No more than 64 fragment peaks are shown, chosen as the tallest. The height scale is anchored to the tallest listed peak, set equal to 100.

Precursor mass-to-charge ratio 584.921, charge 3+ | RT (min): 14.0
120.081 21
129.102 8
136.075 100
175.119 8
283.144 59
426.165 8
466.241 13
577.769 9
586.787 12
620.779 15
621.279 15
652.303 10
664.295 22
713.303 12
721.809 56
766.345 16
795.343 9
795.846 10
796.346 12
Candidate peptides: {"YFDSSSDGKNGEAGYR": "99%"}
Explained intensity: 90%
Bonds covered: 8 of 15
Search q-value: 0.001
Order not shown by the fragments: S5-K9, G11-E12, A13-Y15
What each peak is:
| m/z | ion |
|---|---|
| 120.081 | imm. F |
| 136.075 | imm. Y |
| 175.119 | y1 |
| 283.144 | a2 |
| 426.165 | b3 |
| 466.241 | y4 |
| 620.779 | y12(2+) |
| 621.279 | y12(2+) isotope |
| 652.303 | y6 |
| 664.295 | y13(2+) |
| 721.809 | y14(2+) |
| 766.345 | y7 |
| 795.343 | y15(2+) |
| 795.846 | y15(2+) isotope |
| 796.346 | y15(2+) 2nd isotope |

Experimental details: Protein digestion was performed with trypsin. Instrument: Orbitrap Astral.